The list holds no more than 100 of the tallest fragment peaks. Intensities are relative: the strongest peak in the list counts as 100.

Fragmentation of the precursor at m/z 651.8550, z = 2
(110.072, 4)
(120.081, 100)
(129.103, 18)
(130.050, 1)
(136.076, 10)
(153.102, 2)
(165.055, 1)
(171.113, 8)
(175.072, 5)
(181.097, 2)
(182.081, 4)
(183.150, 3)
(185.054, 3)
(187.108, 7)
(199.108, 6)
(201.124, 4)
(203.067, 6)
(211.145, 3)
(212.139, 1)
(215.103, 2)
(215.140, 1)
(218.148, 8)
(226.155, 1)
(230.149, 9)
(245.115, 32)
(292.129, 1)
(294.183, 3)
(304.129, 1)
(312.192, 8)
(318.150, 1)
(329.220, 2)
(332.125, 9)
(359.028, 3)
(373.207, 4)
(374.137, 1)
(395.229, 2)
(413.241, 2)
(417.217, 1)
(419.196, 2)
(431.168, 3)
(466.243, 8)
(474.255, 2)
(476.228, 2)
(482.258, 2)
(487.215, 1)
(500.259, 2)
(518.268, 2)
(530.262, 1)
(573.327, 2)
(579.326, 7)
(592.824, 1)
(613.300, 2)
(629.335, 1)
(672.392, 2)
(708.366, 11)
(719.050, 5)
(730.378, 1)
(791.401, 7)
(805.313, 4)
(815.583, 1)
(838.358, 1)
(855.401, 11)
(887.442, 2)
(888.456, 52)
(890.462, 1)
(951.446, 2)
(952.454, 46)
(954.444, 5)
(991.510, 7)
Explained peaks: y2 at 245.12, a2 at 171.11, b3 at 312.19, y9 at 991.51, b2 at 199.11, y3 at 373.21, b3-18 at 294.18, b4 at 413.24, y6 at 672.39, y4 at 474.26, y5 at 573.33, b2-18 at 181.10, b6-18 at 613.30, b4-18 at 395.23, b5-18 at 482.26, b7 at 730.38, y8 at 890.46, y1-18 at 130.05
Interpretation: TPLTSMVVTKPE
Reliability: 0.99
Modified residues: none
Elemental formula: C57H99N13O19S
Matched intensity: 18%
Bonds covered: 8 of 11
Protein match: Inter-alpha-trypsin inhibitor heavy chain H3 (ITIH3, Q06033)
Protein positions: 596-607
Precursor neutral mass: 1301.695 Da

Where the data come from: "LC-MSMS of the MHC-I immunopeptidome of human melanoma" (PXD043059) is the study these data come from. Material from Homo sapiens was analysed. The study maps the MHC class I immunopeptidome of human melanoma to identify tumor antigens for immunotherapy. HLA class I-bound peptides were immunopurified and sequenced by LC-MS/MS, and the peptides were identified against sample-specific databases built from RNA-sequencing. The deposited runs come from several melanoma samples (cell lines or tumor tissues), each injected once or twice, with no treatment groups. Sample details: extract: MHC class I immunoprecipitated peptides. The workflow contained no protease digestion step. Instrument = orbitrap.